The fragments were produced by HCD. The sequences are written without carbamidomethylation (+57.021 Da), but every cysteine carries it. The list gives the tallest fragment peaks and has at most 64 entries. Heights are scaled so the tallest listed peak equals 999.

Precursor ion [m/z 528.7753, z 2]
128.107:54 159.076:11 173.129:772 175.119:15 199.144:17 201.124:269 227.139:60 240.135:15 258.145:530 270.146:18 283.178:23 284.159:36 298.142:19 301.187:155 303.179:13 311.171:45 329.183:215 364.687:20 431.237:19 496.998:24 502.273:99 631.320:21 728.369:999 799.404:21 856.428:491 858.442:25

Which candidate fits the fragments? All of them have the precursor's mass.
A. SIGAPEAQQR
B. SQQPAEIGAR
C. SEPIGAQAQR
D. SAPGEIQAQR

A fits best.

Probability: 99%
Ions assigned: a2 = 173.129 | y1 = 175.119 | b2 = 201.124 | b3-H2O = 240.135 | b3 = 258.145 | int APE = 298.142 | a4 = 301.187 | y2 = 303.179 | b4-H2O = 311.171 | b4 = 329.183 | y6^2+ = 364.687 | y3 = 431.237 | y4 = 502.273 | y5 = 631.320 | y6 = 728.369 | y7 = 799.404 | y8 = 856.428